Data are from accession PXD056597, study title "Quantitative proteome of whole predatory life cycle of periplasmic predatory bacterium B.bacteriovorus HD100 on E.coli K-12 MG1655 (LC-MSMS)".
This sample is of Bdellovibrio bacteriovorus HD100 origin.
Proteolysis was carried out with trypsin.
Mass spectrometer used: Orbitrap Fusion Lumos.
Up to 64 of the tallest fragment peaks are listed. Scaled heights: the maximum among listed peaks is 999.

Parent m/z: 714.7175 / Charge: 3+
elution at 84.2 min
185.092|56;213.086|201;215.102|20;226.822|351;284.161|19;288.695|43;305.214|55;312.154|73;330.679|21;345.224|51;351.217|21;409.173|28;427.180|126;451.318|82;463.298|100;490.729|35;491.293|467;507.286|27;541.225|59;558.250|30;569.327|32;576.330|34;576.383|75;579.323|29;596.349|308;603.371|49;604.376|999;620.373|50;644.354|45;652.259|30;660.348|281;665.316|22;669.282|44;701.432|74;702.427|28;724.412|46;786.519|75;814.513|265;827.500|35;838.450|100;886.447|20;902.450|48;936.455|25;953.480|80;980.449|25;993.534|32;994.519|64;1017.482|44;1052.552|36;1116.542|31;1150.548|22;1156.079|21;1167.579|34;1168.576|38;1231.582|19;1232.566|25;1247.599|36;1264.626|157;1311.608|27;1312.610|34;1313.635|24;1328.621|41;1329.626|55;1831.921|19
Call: [TMTpro]-WIPIPDVDNQPAM[Oxidation]GLR (confidence 99%)
PTMs: a TMTpro tag on the N-terminus and oxidation on M13 | Chemical formula: C90[13C]7H153N23[15N]2O27S | Mass error: +2.0 ppm | Cleavages seen: 10 of 15 | From protein: Transporter (Bd1738, Q6MM98) | Position in protein: 86-101 | Organism: Bdellovibrio bacteriovorus | Precursor neutral mass: 2141.131 Da | Order taken from the database: N9-Q10, P11-M13, G14-R16
Fragment annotation: 604.38 b2 | 491.29 b1 | 596.35 y6-CH4SO | 660.35 y6 | 814.51 b4 | 213.09 PD internal | 1264.63 y12-CH4SO | 427.18 PDVD internal | 838.45 y8-CH4SO | 463.30 a1 | 953.48 y9-CH4SO | 576.38 a2 | 786.52 a4 | 701.43 b3 | 312.15 PDV internal | 541.23 PDVDN internal | 185.09 PD-CO internal | 1329.63 y12 M+1 | 305.21 intact tag | 345.22 y3 | 902.45 y8 | 724.41 y7-CH4SO | 669.28 PDVDNQ internal | 1017.48 y9 | 1328.62 y12 | 1168.58 y11-CH4SO M+1 | 1052.55 y10-CH4SO | 1312.61 y12-NH3 M+1 | 1167.58 y11-CH4SO | 1116.54 y10 | 1311.61 y12-NH3 | 330.68 y6^2 | 215.10 DV internal | 1231.58 y11